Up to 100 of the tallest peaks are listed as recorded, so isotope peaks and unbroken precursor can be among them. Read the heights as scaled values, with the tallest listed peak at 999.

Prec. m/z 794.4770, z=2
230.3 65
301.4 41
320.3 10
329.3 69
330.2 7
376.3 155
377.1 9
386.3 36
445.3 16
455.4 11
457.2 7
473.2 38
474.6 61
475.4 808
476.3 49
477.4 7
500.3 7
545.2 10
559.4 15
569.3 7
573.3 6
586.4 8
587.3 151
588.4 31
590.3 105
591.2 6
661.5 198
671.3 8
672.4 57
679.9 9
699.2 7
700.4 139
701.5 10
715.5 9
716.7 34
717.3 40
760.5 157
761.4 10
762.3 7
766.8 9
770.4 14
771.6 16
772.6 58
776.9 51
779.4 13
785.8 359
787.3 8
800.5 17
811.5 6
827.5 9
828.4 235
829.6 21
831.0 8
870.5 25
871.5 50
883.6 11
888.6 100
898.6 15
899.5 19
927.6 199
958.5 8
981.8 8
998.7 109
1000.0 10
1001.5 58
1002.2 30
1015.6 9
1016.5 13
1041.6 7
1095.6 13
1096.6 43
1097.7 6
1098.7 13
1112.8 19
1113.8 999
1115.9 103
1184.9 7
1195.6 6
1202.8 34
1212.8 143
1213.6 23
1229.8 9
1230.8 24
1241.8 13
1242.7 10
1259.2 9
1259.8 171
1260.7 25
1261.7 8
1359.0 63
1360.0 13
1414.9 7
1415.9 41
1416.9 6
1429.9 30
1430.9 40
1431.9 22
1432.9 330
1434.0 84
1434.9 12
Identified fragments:
a(1): 301.4
b(1): 329.3
y(1): 376.3
y(1) 13C: 377.1
b(2): 386.3
b(3): 473.2
y(2): 475.4
y(2) 13C: 476.3
b(4): 587.3
b(4) 13C: 588.4
y(3): 590.3
y(3) 13C: 591.2
y(4): 661.5
b(5): 700.4
b(5) 13C: 701.5
y(5): 760.5
y(5) 13C: 761.4
prec-H2O(2+): 785.8
b(6): 828.4
b(6) 13C: 829.6
y(6)-H2O: 870.5
y(6)-NH3: 871.5
y(6): 888.6
b(7): 927.6
b(8): 998.7
y(7): 1001.5
b(9)-NH3: 1096.6
b(9): 1113.8
y(8): 1115.9
y(9): 1202.8
b(10): 1212.8
b(10) 13C: 1213.6
y(10): 1259.8
y(10) 13C: 1260.7
First choice: (+229.16)-VGSNLQVADVK(+229.16) [99%]
Modified residues: a TMT 6/10/11-plex tag on the N-terminus and a TMT 6/10/11-plex tag on K11 | Chemical formula: C64[13C]8H124N16[15N]2O21 | Theoretical neutral mass: 1586.9398 Da | Share of listed intensity explained: 75% | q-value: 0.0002 | From protein: E3 ubiquitin-protein ligase HERC2 (PAPYR_6903, A0ABQ8UH86) | Location: 1099-1109 | Taxon: Paratrimastix pyriformis | Observed mass: 1586.939 Da | Residues the ladder does not order: none

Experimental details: This one is from Paratrimastix pyriformis. Sample conditions: material: cells; tmt channels: differential centrifugation subcellular fractions (LOPIT). Peptides were produced with trypsin as the protease. Fragment spectra were generated by CID and measured on Orbitrap Fusion. Fragment tolerance: 0.5 m/z.